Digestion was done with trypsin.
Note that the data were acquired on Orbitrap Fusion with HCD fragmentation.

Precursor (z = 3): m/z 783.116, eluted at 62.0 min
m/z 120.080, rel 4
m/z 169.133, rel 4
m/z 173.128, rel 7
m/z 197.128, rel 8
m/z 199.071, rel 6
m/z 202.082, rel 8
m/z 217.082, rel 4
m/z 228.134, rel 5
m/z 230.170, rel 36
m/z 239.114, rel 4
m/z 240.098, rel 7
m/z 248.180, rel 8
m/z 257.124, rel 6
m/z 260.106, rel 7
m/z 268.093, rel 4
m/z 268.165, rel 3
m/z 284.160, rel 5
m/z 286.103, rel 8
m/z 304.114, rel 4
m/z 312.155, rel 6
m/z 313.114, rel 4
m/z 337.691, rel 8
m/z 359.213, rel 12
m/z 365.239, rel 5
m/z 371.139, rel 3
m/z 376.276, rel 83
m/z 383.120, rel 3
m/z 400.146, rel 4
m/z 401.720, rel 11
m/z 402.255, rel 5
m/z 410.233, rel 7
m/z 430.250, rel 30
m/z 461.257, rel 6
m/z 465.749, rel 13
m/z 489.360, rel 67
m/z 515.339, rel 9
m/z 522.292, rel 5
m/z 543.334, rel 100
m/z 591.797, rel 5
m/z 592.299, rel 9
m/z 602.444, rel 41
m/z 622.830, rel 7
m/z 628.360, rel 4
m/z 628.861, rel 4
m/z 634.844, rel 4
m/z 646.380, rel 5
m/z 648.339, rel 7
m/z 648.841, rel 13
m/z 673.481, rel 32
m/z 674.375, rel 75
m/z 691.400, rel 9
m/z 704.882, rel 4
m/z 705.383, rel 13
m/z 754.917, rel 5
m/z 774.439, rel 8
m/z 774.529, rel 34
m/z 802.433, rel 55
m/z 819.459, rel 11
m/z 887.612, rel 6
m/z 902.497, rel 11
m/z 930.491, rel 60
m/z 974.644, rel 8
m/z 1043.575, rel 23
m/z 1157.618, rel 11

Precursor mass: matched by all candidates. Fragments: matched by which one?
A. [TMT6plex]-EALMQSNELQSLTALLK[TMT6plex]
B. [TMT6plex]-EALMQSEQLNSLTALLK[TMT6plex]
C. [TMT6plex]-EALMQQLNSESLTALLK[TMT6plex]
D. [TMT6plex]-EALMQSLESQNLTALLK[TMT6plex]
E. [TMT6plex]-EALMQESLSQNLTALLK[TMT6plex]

Selected: C, [TMT6plex]-EALMQQLNSESLTALLK[TMT6plex].

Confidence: secure, 99%
What each peak is: internal-SE-H2O (199.071); internal-NS (202.082); internal-SE (217.082); internal-LN (228.134); intact tag (230.170); internal-QQ (257.124); internal-MQ (260.106); internal-SES-H2O (286.103); internal-SES (304.114); b1 (359.213); y1 (376.276); a2 (402.255); b2 (430.250); y2 (489.360); a3 (515.339); b3 (543.334); y3 (602.444); a4 (646.380); y4 (673.481); b4 (674.375); a5 (774.439); y5 (774.529); b5 (802.433); y6 (887.612); a6 (902.497); b6 (930.491); y7 (974.644); b7 (1043.575); b8 (1157.618)